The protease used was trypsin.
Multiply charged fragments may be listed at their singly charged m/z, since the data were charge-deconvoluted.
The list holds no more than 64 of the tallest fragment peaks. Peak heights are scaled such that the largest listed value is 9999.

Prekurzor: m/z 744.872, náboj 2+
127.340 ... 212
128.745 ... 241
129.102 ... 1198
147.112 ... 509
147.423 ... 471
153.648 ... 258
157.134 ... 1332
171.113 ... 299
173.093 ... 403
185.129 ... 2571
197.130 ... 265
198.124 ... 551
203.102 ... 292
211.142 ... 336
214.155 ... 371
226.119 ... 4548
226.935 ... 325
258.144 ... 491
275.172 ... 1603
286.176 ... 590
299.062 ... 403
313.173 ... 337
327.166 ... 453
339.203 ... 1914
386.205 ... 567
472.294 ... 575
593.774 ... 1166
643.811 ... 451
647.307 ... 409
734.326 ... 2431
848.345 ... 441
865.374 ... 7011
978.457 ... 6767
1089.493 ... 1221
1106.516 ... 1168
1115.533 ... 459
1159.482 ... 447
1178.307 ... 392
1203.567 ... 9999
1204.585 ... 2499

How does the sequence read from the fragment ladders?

Precursor (2+) at m/z 744.872: neutral mass 1487.729 Da.

Starting from water plus a proton (19.018), the y series reads from the C-terminus:
y1 147.112: +128.094 = K
y2 275.172: +128.060 = Q
y ion 647.307: +372.135 = a gap (residues unknown)
y ion 734.326: +87.019 = S
y ion 865.374: +131.048 = M
y ion 978.457: +113.083 = L/I
y ion 1106.516: +128.059 = Q
y ion 1203.567: +97.051 = P
Delta mass, final y ion to intact peptide (MH+): 285.17 = a gap (residues unknown)

Here is the b series, read from the N-terminus and starting from a proton (1.007):
b2 185.129: +184.122 = a gap, perhaps A + L/I
b3 286.176: +101.047 = T

What the steps support is (184.122 Da)TPQLMS(372.135 Da)QK; they leave the rest open. Each L may be isoleucine.

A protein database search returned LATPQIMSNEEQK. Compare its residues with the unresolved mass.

The gap of 184.122 is LA, calculated 184.121.
The gap of 372.135 is NEE, calculated 372.128.
Calculated mass 1487.729 Da; observed 1487.729 Da.

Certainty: secure
Explained peaks: {"147.112": "y1", "275.172": "y2", "647.307": "y5", "734.326": "y6", "865.374": "y7", "978.457": "y8", "1106.516": "y9", "1203.567": "y10", "185.129": "b2", "286.176": "b3", "129.102": "y1-H2O", "258.144": "y2-NH3", "386.205": "y3-H2O", "848.345": "y7-NH3", "1089.493": "y9-NH3", "593.774": "y10-NH3^2", "643.811": "y11-H2O^2", "157.134": "a2", "173.093": "int. AT", "198.124": "int. PQ-CO", "226.119": "int. PQ", "327.166": "int. TPQ", "339.203": "int. PQI"}